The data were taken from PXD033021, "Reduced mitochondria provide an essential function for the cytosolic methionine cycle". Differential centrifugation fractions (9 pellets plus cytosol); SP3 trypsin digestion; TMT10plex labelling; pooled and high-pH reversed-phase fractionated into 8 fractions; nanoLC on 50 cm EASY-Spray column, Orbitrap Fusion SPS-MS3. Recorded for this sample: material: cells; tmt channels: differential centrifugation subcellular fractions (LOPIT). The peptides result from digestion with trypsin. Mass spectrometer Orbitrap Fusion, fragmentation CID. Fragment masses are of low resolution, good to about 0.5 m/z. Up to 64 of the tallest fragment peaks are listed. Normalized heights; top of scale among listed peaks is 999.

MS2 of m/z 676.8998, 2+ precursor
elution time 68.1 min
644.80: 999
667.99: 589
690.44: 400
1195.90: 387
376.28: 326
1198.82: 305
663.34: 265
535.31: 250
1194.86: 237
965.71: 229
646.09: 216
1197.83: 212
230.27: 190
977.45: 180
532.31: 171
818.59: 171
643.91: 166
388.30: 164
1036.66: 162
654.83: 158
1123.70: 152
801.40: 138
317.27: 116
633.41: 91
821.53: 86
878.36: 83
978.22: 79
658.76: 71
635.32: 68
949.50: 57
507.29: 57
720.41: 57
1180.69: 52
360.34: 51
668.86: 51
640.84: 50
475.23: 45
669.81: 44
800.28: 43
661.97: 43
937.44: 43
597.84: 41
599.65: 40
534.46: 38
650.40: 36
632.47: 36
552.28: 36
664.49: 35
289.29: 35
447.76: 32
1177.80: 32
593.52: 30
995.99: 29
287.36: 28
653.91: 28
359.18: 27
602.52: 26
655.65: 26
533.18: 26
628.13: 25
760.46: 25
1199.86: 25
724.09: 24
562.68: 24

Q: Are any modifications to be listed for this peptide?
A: Yes, a TMT 6/10/11-plex tag on the N-terminus and a TMT 6/10/11-plex tag on K9.

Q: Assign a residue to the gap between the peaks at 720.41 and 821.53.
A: Measured gap 101.12 versus residue mass 101.05: a match to threonine (T).

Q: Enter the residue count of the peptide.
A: 9 residues long.

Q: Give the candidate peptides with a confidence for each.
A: (tmt)-SAFQGTGVK(tmt)
Match confidence: 0.99

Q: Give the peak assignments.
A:
a1 289.29
b1 317.27
y1-NH3 359.18
a2 360.34
y1 376.28
b2 388.30
y2 475.23
a3 507.29
y3 532.31
y3 iso1 533.18
b3 535.31
y4 633.41
b4 663.34
b4 iso1 664.49
precursor-H2O^2 667.99
y5 690.44
b5 720.41
y6-NH3 801.40
y6 818.59
b6 821.53
b7 878.36
a8 949.50
y7 965.71
b8 977.45
y8 1036.66

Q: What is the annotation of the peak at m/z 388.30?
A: The peak at m/z 388.30 belongs to b2, i.e. the first 2 residues (SA), charge 1+.

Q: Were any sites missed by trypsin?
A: It has none.

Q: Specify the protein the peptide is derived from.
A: Beta-amylase (PAPYR_7290, A0ABQ8UFY0), residues 285 to 293.